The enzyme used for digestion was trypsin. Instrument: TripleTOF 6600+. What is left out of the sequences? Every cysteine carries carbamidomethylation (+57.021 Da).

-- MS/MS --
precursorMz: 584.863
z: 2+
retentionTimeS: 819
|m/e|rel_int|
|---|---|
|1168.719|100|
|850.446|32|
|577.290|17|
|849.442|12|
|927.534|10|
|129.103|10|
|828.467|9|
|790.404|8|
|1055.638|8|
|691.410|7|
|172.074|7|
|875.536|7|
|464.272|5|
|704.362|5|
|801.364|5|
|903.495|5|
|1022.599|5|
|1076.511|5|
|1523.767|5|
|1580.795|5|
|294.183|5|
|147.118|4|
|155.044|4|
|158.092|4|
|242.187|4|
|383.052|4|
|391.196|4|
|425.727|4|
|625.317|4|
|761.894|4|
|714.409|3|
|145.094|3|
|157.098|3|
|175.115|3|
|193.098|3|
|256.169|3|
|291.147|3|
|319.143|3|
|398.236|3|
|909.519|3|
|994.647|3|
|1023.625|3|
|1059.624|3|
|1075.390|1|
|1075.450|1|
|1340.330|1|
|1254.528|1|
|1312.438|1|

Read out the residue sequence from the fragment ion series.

The precursor is at m/z 584.863, its charge is 2+, and its neutral mass is 1167.711 Da.

Stepping through the y ions from the C-terminus, beginning from water plus a proton (19.018):
y2 294.183: +275.165 = a gap that may be F + K (this step gives no order)
y ion 691.410: +397.227 = an unresolved gap
y ion 828.467: +137.057 = H
y ion 927.534: +99.067 = V
y ion 1055.638: +128.104 = K
From the last y ion up to MH+: 113.08 = L/I

Reading from the N-terminal end, the b series starts at a proton (1.007):
b2 242.187: +241.180 = a gap that may be K + L/I (this step gives no order)
b ion 875.536: +633.349 = an unresolved gap
b ion 1022.599: +147.063 = F
MH+ less water exceeds the last b ion by 128.11, corresponding to K

The steps fix LKVH<397.227>FK, where a mass stands for residues that they leave open. I and L are not distinguished.

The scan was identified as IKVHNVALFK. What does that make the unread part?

397.227: NVAL, 397.233 by calculation
Peptide mass: 1167.713 Da (calculated).

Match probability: 0.99
Fragment matches: 294.183 y2, 691.410 y6, 828.467 y7, 927.534 y8, 464.272 y8^2, 1055.638 y9, 242.187 b2, 875.536 b8, 1022.599 b9, 129.103 y1-18, 1168.719 prec